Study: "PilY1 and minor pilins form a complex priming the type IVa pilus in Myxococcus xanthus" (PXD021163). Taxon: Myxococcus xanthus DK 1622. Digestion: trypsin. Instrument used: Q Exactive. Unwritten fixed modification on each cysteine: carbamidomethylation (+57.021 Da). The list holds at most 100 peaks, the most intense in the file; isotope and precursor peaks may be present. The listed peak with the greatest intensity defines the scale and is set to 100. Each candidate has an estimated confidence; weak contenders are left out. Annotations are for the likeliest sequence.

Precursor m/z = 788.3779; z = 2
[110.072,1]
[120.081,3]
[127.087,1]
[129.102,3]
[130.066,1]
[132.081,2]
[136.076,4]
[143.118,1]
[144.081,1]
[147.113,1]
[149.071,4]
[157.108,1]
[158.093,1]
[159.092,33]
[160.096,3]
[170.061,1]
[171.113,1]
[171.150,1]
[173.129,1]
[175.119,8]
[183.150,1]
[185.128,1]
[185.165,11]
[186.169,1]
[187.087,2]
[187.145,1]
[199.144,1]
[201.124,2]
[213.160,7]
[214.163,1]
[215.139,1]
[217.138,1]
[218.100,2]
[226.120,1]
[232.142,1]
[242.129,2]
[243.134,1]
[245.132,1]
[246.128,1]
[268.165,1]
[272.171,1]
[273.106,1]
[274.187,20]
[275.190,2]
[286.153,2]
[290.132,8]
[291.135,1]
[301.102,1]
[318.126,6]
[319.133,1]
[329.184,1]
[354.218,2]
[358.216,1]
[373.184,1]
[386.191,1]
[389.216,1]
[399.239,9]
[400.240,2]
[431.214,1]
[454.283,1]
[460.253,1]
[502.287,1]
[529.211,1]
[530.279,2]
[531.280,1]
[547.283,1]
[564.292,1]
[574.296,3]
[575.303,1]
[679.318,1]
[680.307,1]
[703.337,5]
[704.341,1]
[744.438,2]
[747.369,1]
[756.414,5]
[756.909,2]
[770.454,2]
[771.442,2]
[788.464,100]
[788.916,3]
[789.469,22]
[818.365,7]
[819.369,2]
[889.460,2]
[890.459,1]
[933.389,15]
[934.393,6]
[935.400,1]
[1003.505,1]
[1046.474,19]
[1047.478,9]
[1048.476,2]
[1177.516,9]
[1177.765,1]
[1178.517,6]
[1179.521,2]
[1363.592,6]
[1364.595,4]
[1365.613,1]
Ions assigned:
175.12,y1 +R
274.19,y2 +V
389.22,y3 +D
460.25,y4 +A
574.30,y5 +N
703.34,y6 +E
818.37,y7 +D
933.39,y8 +D
1046.47,y9 +L
1177.52,y10 +M
1363.59,y11 +W
213.16,b2 +LV
399.24,b3 +W
530.28,b4 +M
157.11,y1-H2O
158.09,y1-NH3
185.17,a2
502.29,a4
217.14,internal-ML-CO
245.13,internal-ML
286.15,internal-VW
290.13,internal-WM-CO
318.13,internal-WM
431.21,internal-WML
159.09,immonium W
160.10,immonium W 13C
186.17,a2 13C
214.16,b2 13C
275.19,y2 13C
291.14,internal-WM-CO 13C
319.13,internal-WM 13C
400.24,b3 13C
531.28,b4 13C
575.30,y5 13C
704.34,y6 13C
819.37,y7 13C
934.39,y8 13C
935.40,y8 13C2
1047.48,y9 13C
1048.48,y9 13C2
1178.52,y10 13C
1179.52,y10 13C2
1364.60,y11 13C
Suggested sequence: LVWMLDDENADVR 0.99
Modified residues: none | Monoisotopic mass: 1574.7399 Da | Error: +0.9 ppm | Share of listed intensity explained: 53% | Cleavages seen: 11 of 12 | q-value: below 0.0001 | Protein's organism: Myxococcus xanthus | Neutral mass: 1574.741 Da